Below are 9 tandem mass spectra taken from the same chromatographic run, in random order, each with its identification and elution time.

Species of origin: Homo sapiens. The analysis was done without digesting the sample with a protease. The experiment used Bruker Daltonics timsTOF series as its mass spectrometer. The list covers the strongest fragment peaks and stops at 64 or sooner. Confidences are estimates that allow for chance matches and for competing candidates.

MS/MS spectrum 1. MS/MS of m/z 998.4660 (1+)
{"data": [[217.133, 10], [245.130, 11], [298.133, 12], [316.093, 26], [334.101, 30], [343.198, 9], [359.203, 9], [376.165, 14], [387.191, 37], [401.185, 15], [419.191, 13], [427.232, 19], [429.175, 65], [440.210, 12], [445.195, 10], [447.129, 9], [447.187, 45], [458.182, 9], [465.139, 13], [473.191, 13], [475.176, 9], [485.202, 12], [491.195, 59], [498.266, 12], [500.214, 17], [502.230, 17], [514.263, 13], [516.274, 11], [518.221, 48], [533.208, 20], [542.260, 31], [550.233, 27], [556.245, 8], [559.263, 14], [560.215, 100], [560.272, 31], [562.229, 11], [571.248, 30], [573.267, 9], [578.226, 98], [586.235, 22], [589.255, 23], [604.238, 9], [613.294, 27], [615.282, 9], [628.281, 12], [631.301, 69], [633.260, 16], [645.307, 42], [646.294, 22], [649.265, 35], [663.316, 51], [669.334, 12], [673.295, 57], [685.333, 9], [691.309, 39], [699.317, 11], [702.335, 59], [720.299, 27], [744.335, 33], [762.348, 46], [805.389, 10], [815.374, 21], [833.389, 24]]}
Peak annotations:
- b2 +MI, 245.13
- b3 +M, 376.17
- b4 +D, 491.20
- b5 +S, 578.23
- b6 +I, 691.31
- b7 +A, 762.35
- b8 +A, 833.39
- b5-H2O, 560.22
- b6-H2O, 673.30
- b7-H2O, 744.34
- b8-H2O, 815.37
- a2, 217.13
- a5, 550.23
- a6, 663.32
- a8, 805.39
- internal MDS-H2O, 316.09
- internal MDS, 334.10
- internal SIAA, 343.20
- internal IMDS, 447.19
Candidate: MIMDSIAAF
Match probability: 0.99
Eluted at 52.6 min

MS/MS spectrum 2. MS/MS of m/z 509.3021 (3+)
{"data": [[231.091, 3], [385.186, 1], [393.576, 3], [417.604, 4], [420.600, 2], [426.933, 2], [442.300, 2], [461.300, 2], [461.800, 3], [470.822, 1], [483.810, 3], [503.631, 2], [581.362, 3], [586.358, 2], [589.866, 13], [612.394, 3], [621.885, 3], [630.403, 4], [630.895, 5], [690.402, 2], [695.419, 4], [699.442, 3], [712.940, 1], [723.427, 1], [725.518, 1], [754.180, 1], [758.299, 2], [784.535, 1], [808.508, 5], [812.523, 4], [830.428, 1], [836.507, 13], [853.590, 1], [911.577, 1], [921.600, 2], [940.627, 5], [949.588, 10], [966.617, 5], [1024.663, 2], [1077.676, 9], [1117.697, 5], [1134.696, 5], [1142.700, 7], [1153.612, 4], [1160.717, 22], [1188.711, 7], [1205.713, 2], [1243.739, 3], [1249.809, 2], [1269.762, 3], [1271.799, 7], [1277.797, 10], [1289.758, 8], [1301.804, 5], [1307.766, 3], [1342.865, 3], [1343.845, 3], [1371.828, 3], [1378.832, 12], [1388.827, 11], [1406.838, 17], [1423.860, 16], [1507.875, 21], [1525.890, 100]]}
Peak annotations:
- y6, 690.40
- y11, 1301.80
- y12 +S, 1388.83
- b6, 723.43
- b7 +L, 836.51
- b8 +I, 949.59
- b9 +K, 1077.68
- b10^2+ +T, 589.87
- b11 +V, 1277.80
- b12 +E, 1406.84
- y2-H2O, 231.09
- y12-NH3, 1371.83
- b10-H2O, 1160.72
- b10-NH3^2+, 581.36
- b11-H2O^2+, 630.40
- b11-NH3^2+, 630.90
- b12-NH3^2+, 695.42
- a7, 808.51
- a8, 921.60
- a11, 1249.81
- a12, 1378.83
- precursor-NH3^3+, 503.63
- precursor, 1525.89
- internal IKTV, 442.30
Candidate: HSKRTLLIKTVET
Match probability: 0.99
Eluted at 19.6 min

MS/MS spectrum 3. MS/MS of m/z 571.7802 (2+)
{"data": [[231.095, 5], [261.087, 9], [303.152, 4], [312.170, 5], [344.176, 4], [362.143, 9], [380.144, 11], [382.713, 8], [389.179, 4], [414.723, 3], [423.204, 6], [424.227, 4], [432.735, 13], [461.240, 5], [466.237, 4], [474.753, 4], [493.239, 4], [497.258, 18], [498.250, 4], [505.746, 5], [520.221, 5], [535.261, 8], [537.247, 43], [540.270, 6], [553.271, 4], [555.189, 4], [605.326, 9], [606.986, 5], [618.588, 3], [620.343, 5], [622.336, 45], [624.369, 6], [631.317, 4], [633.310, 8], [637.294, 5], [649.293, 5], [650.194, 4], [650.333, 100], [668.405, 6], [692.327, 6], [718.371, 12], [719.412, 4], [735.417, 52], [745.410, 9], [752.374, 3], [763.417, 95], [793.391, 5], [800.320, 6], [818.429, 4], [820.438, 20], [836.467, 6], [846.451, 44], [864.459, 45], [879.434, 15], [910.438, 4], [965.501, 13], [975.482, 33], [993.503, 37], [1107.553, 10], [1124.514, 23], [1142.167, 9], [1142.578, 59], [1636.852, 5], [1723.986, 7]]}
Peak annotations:
- y3 +TEM, 380.14
- y4 +I, 493.24
- b3 +ERH, 423.20
- b4 +N, 537.25
- b5 +L, 650.33
- b6 +I, 763.42
- b7 +T, 864.46
- b7^2+, 432.74
- b8 +E, 993.50
- b8^2+, 497.26
- y2-H2O, 261.09
- y3-H2O, 362.14
- y8-H2O^2+, 498.25
- b4-NH3, 520.22
- b5-NH3, 633.31
- b6-H2O, 745.41
- b7-H2O, 846.45
- b7-NH3^2+, 424.23
- b8-H2O, 975.48
- a5, 622.34
- a6, 735.42
- a7, 836.47
- a8, 965.50
- internal TE, 231.10
- internal ITE, 344.18
Candidate: ERHNLITEM
Match probability: 0.99
Eluted at 21.0 min

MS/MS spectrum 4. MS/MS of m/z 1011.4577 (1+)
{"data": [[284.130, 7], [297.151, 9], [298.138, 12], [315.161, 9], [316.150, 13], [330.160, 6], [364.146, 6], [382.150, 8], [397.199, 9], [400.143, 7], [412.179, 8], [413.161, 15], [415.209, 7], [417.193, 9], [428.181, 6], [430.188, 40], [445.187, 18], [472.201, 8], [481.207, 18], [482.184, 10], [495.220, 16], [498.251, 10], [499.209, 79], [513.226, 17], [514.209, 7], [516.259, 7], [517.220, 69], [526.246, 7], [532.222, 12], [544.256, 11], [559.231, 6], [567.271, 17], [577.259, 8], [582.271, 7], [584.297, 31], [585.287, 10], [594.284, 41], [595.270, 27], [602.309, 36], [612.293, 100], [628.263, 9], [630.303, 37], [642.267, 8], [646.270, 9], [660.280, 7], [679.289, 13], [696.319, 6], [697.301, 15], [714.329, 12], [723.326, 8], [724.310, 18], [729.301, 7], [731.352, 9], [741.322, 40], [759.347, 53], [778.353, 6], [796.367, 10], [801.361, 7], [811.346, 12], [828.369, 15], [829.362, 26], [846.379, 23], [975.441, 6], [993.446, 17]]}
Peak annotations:
- y3 +ESF, 382.15
- y5 +SI, 582.27
- y6 +D, 697.30
- y7 +V, 796.37
- b3 +NTV, 315.16
- b4 +D, 430.19
- b5 +S, 517.22
- b6 +I, 630.30
- b7 +E, 759.35
- b8 +S, 846.38
- y3-H2O, 364.15
- y6-H2O, 679.29
- y7-H2O, 778.35
- b4-H2O, 412.18
- b4-NH3, 413.16
- b5-H2O, 499.21
- b6-H2O, 612.29
- b7-H2O, 741.32
- b8-H2O, 828.37
- b8-NH3, 829.36
- a6, 602.31
- a7, 731.35
- precursor-H2O, 993.45
- internal TVD-H2O, 298.14
- internal TVD, 316.15
- internal SIE, 330.16
- internal VDSI, 415.21
- internal SIES, 417.19
- internal DSIE, 445.19
Candidate: NTVDSIESF
Match probability: 0.99
Eluted at 30.8 min

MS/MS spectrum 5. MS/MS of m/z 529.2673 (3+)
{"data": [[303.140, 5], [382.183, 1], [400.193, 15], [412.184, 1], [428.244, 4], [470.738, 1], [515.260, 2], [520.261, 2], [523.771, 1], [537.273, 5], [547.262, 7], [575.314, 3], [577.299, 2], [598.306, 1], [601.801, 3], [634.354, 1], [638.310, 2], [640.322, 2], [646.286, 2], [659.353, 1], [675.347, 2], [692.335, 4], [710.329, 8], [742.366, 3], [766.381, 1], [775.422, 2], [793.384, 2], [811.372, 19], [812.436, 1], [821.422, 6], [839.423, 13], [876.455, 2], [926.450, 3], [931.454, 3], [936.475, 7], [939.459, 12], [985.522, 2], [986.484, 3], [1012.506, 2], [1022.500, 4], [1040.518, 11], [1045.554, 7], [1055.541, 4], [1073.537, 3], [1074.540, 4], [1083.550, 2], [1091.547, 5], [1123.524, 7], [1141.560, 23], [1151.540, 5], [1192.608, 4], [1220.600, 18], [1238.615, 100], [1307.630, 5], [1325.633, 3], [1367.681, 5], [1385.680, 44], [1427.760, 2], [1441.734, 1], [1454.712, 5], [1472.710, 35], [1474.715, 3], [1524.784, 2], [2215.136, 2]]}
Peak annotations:
- y2 +HF, 303.14
- y3 +P, 400.19
- y4 +F, 547.26
- y5 +Y, 710.33
- y6 +T, 811.37
- y7 +K, 939.46
- y8 +T, 1040.52
- y9 +T, 1141.56
- y10 +P, 1238.62
- y11 +F, 1385.68
- y12 +S, 1472.71
- b7, 775.42
- b8 +T, 876.46
- b9^2+ +Y, 520.26
- y3-H2O, 382.18
- y6-H2O, 793.38
- y9-H2O, 1123.52
- y10-H2O, 1220.60
- y11-H2O, 1367.68
- y12-H2O, 1454.71
- b9-NH3, 1022.50
- internal TYF, 412.18
- internal PTTK, 428.24
Candidate: LSFPTTKTYFPHF
Match probability: 0.99
Eluted at 46.5 min

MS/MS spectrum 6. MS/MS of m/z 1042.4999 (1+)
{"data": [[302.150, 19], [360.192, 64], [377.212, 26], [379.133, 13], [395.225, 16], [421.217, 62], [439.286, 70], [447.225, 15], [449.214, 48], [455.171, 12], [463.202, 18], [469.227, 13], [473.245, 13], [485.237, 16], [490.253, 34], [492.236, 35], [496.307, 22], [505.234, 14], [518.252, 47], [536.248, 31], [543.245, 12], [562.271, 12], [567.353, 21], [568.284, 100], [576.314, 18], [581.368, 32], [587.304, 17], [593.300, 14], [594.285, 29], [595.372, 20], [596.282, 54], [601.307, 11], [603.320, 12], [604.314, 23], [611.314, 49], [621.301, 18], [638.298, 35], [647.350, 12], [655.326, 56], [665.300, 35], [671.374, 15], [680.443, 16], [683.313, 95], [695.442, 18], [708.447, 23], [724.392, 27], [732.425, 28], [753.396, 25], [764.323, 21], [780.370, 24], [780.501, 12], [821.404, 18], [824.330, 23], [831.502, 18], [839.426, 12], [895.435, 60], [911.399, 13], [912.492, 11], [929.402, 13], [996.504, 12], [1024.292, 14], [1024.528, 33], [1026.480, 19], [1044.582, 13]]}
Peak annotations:
- y3 +PML, 360.19
- y4 +S, 447.23
- y5 +F, 594.29
- y8 +PGF, 895.44
- b3 +FPG, 302.15
- b4 +F, 449.21
- b5 +F, 596.28
- b6 +S, 683.31
- b7 +P, 780.37
- b8 +M, 911.40
- b6-H2O, 665.30
- a4, 421.22
- a5, 568.28
- a6, 655.33
- internal FSPM, 463.20
- internal PGFFS, 536.25
Candidate: FPGFFSPML
Match probability: 0.99
Eluted at 55.2 min

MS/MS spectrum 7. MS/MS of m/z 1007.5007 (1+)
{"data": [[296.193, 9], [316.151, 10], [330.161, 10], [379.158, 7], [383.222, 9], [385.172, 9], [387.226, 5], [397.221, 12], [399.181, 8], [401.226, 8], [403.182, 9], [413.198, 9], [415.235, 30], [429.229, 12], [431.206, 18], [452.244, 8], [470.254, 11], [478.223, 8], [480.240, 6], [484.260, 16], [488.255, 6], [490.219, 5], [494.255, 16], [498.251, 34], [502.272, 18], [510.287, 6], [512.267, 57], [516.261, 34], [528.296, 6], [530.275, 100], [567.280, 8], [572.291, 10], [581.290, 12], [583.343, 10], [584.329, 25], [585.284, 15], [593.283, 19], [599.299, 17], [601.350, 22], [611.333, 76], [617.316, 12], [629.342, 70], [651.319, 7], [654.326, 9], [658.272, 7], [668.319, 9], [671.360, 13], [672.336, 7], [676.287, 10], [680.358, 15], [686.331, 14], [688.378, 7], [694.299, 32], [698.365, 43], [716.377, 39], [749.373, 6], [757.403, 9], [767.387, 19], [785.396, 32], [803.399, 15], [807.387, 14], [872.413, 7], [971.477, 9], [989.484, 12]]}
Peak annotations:
- y3 +SSW, 379.16
- y4 +V, 478.22
- y6 +TD, 694.30
- y7 +I, 807.39
- b5, 530.28
- b6 +V, 629.34
- b7 +S, 716.38
- b8 +S, 803.40
- y6-H2O, 676.29
- b5-H2O, 512.27
- b6-H2O, 611.33
- b7-H2O, 698.37
- b8-H2O, 785.40
- a6, 601.35
- a7, 688.38
- precursor-H2O, 989.48
- internal TDV, 316.15
- internal ITD, 330.16
- internal TDVS, 403.18
- internal ITDV, 429.23
- internal TITD, 431.21
Candidate: VTITDVSSW
Match probability: 0.99
Eluted at 41.0 min

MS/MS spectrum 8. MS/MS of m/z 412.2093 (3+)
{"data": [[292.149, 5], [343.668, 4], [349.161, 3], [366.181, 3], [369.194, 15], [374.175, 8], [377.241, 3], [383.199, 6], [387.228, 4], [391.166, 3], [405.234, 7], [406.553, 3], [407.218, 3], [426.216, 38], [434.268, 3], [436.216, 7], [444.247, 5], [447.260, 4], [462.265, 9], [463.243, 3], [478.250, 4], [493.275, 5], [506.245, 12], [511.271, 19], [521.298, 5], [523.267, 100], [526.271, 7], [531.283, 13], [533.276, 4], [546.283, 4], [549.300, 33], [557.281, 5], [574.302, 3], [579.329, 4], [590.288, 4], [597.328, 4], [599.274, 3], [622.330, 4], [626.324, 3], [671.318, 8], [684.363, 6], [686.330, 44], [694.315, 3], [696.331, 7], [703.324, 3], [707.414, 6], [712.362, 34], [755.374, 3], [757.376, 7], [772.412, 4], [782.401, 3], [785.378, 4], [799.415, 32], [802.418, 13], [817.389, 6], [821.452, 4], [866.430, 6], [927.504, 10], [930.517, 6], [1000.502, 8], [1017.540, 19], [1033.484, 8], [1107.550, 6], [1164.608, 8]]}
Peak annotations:
- y3 +HGR, 369.19
- y4 +G, 426.22
- y5 +P, 523.27
- y6 +Y, 686.33
- y6^2+, 343.67
- y7 +I, 799.42
- y8 +K, 927.50
- y10^2+ +GY, 574.30
- y10^3+, 383.20
- b4, 436.22
- b5 +I, 549.30
- b6 +Y, 712.36
- b8 +PG, 866.43
- y5-NH3, 506.25
- b5-H2O, 531.28
- a5, 521.30
- a6, 684.36
- internal PGHG, 349.16
- internal GYKI, 462.27
Candidate: SGYKIYPGHGR
Match probability: 0.99
Eluted at 9.1 min

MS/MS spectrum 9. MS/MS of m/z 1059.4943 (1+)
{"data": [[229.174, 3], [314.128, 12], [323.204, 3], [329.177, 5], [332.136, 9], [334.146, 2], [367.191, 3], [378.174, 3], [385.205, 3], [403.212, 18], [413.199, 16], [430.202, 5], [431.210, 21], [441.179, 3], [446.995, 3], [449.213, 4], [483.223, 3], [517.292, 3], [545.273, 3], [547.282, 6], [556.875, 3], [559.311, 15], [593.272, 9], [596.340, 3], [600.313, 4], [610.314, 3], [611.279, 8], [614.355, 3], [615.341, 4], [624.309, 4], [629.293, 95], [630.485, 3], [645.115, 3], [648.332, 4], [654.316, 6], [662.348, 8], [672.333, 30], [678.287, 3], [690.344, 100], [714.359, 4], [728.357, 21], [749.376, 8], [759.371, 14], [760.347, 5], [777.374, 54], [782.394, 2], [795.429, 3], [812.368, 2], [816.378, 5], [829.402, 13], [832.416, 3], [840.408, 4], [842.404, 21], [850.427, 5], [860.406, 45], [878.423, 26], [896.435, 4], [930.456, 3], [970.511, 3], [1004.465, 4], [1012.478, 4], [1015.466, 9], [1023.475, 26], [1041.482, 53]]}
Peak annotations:
- y5, 629.29
- y6 +V, 728.36
- y7 +T, 829.40
- y8 +T, 930.46
- b3 +ETT, 332.14
- b4 +V, 431.21
- b5 +K, 559.31
- b6 +M, 690.34
- b7 +S, 777.37
- b8 +T, 878.42
- y5-H2O, 611.28
- y7-NH3, 812.37
- b4-H2O, 413.20
- b6-H2O, 672.33
- b7-H2O, 759.37
- b7-NH3, 760.35
- b8-H2O, 860.41
- a4, 403.21
- a6, 662.35
- a7, 749.38
- a8, 850.43
- precursor-H2O, 1041.48
Candidate: ETTVKMSTY
Match probability: 0.99
Eluted at 13.9 min